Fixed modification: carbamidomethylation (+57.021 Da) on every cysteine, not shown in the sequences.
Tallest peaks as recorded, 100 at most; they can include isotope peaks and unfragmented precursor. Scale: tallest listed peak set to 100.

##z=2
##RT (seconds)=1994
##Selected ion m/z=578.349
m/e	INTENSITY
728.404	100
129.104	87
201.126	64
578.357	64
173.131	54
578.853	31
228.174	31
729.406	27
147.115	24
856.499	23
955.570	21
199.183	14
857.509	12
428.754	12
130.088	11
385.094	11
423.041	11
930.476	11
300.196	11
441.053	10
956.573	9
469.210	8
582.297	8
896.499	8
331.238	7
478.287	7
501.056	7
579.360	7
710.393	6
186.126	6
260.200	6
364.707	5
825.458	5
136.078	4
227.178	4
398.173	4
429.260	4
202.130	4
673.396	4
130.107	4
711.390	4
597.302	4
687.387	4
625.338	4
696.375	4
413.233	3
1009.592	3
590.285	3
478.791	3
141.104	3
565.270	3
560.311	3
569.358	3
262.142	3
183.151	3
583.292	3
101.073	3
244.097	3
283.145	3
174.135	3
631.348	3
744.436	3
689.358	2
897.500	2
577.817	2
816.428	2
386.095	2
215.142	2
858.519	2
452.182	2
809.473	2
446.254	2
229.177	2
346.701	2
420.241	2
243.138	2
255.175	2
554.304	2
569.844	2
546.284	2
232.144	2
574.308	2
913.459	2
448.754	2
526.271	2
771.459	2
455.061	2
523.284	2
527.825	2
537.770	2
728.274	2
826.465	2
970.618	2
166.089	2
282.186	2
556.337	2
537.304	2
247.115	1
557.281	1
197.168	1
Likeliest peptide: TVVKPANDAIK
Confidence: very strong, 99%
Calculated mass: 1154.6659 Da
Bond coverage: 9 of 10
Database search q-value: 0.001
Organism: Carnobacterium maltaromaticum
Neutral mass: 1154.683 Da
Cleavage: one end was not made by the enzyme
Residues whose order the peaks leave open: N7-D8
Annotation:
| m/z | ion |
|---|---|
| 147.115 | y1 |
| 260.200 | y2 |
| 331.238 | y3 |
| 560.311 | y5 |
| 631.348 | y6 |
| 728.404 | y7 |
| 364.707 | y7^2 |
| 856.499 | y8 |
| 428.754 | y8^2 |
| 955.570 | y9 |
| 478.287 | y9^2 |
| 527.825 | y10^2 |
| 201.126 | b2 |
| 300.196 | b3 |
| 825.458 | b8 |
| 413.233 | b8^2 |
| 896.499 | b9 |
| 448.754 | b9^2 |
| 129.104 | y1-18 |
| 130.088 | y1-17 |
| 710.393 | y7-18 |
| 420.241 | y8-17^2 |
| 282.186 | b3-18 |
| 173.131 | a2 |
| 228.174 | int VK |
| 283.145 | int PAN |
| 398.173 | int PAND |
| 469.210 | int PANDA |
| 582.297 | int PANDAI |
| 130.107 | y1-18 M+1 |
| 174.135 | a2 M+1 |
| 202.130 | b2 M+1 |
| 229.177 | int VK M+1 |
| 478.791 | y9^2 M+1 |
| 729.406 | y7 M+1 |
| 826.465 | b8 M+1 |
| 857.509 | y8 M+1 |
| 858.519 | y8 M+2 |
| 897.500 | b9 M+1 |
| 956.573 | y9 M+1 |

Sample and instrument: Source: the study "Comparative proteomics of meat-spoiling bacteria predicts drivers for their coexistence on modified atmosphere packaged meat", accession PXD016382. Experimental condition: material: bacterial cells; medium: meat simulation medium; time: exponential growth phase. Cleavage enzyme: trypsin. Instrument used: Q Exactive HF-X. Fragmentation used: HCD.